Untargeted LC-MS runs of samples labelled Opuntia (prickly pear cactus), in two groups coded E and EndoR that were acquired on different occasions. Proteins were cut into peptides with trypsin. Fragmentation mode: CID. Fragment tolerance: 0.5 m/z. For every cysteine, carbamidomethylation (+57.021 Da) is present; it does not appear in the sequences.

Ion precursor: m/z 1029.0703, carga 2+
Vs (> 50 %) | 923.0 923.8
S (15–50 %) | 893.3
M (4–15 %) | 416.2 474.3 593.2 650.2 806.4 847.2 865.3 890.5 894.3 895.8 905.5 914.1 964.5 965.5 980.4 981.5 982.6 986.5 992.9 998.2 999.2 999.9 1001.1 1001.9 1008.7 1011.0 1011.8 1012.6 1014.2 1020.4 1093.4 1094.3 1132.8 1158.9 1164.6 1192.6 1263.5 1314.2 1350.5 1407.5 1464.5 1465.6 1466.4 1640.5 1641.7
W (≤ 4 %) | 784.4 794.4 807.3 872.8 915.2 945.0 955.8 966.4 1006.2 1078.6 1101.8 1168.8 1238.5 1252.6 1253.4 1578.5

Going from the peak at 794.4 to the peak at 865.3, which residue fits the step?
A gap of 70.9 fits alanine (A), residue mass 71.0.

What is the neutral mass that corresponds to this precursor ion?
Subtract 1.00728 from the m/z and multiply the result by 2: 2056.126 Da.

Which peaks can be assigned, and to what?
474.3: y4; 806.4: y7 +SNM; 893.3: y8 +S; 964.5: y9 +A; 1192.6: y11 +DL; 1263.5: y12 +A; 1350.5: y13 +S; 1407.5: y14 +G; 1464.5: y15 +G; 923.0: y19++; 593.2: b6; 650.2: b7 +G; 794.4: b9 +GS; 865.3: b10 +A; 980.4: b11 +D; 1093.4: b12 +L; 1164.6: b13 +A; 914.1: y19-H2O++; 847.2: b10-H2O; 807.3: y7 isotope; 894.3: y8 isotope; 981.5: b11 isotope; 1465.6: y15 isotope

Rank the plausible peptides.
- VIPGLLGGSADLASSNMTLLK | 85%
- VLPGLLGGSADLASSNMTLLK | 10%
Mass alone cannot separate the I and L versions.

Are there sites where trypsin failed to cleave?
The peptide contains none.

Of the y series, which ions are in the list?
y4, y7, y8, y9, y11, y12, y13, y14, y15 and y19.